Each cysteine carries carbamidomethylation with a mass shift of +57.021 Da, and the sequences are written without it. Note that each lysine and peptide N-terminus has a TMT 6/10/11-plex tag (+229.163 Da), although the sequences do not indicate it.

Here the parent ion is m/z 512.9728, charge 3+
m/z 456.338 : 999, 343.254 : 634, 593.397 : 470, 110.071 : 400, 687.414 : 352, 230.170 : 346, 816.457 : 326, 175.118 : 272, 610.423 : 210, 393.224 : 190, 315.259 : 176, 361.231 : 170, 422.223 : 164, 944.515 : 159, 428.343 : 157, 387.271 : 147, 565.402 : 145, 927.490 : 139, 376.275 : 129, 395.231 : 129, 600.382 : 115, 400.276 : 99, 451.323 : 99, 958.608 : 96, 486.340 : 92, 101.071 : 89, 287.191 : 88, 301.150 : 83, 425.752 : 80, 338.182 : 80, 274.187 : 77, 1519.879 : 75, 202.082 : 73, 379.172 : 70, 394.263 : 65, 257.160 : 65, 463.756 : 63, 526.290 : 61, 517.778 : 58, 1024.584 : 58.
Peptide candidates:
#1 LIHQESNVIVR (prob. 99%)
Molecular formula: C65[13C]4H118N19[15N]O19; Theoretical neutral mass: 1535.8987 Da; Error: -1.4 ppm; Intensity explained: 79%; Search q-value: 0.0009; Observed mass: 1535.897 Da; Termini: one end was not made by the enzyme; Order taken from the database: none
Fragment assignments:
m/z 456.338 : 999 b2, 343.254 : 634 b1, 593.397 : 470 b3, 110.071 : 400 immonium H, 687.414 : 352 y6, 230.170 : 346 cleaved tag, 816.457 : 326 y7, 175.118 : 272 y1, 610.423 : 210 unassigned, 393.224 : 190 unassigned, 315.259 : 176 a1, 361.231 : 170 b4^2+, 422.223 : 164 unassigned, 944.515 : 159 y8, 428.343 : 157 a2, 387.271 : 147 y3, 565.402 : 145 a3, 927.490 : 139 y8-NH3, 376.275 : 129 unassigned, 395.231 : 129 unassigned, 600.382 : 115 y5, 400.276 : 99 unassigned, 451.323 : 99 unassigned, 958.608 : 96 unassigned, 486.340 : 92 y4, 101.071 : 89 immonium Q, 287.191 : 88 unassigned, 301.150 : 83 SNV internal, 425.752 : 80 b5^2+, 338.182 : 80 unassigned, 274.187 : 77 y2, 1519.879 : 75 unassigned, 202.082 : 73 SN internal, 379.172 : 70 unassigned, 394.263 : 65 unassigned, 257.160 : 65 y2-NH3, 463.756 : 63 y8-H2O^2+, 526.290 : 61 b7^2+, 517.778 : 58 b7-NH3^2+, 1024.584 : 58 unassigned.

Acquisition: Enzyme used for proteolysis: trypsin. Spectra from Orbitrap Fusion Lumos.